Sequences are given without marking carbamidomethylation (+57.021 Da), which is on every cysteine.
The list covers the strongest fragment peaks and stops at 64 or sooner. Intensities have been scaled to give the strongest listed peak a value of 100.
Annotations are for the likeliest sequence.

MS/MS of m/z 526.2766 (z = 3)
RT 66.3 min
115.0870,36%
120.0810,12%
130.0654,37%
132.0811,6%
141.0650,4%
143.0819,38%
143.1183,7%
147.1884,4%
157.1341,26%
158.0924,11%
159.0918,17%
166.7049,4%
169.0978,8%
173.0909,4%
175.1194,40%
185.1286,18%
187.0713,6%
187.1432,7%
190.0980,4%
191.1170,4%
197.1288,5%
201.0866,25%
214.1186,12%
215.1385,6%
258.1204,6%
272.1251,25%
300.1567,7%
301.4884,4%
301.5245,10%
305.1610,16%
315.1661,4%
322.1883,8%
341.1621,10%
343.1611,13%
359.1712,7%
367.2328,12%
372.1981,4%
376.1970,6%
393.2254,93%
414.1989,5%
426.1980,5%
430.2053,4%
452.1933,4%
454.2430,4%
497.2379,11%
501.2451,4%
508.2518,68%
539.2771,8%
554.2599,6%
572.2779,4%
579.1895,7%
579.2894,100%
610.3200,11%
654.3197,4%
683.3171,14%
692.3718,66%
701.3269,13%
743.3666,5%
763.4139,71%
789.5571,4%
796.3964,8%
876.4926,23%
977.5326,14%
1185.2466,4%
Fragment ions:
175.1194 y1
322.1883 y2
393.2254 y3
508.2518 y4
579.2894 y5
692.3718 y6
763.4139 y7
876.4926 y8
143.0819 b2
214.1186 b3
343.1611 b4
414.1989 b5
701.3269 b7
158.0924 y1-NH3
305.1610 y2-NH3
376.1970 y3-NH3
683.3171 b7-H2O
796.3964 b8-H2O
115.0870 a2
315.1661 a4
157.1341 internal-LA-CO
173.0909 internal-AE-CO
185.1286 internal-LA
187.0713 internal-AD
187.1432 internal-TL-CO
197.1288 internal-TL-H2O
201.0866 internal-AE
215.1385 internal-TL
272.1251 internal-AAE
300.1567 internal-LAD
341.1621 internal-AWT-H2O
359.1712 internal-AWT
120.0810 immonium F
159.0918 immonium W
Best hit: AAAEAWTLALADAFR
How sure: almost certain, 99%
Could also be: -
Mods: none | Intensity explained: 79%

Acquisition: Organism: Streptomyces peucetius subsp. caesius. Digestion protease: trypsin. Instrument: Q Exactive HF, HCD.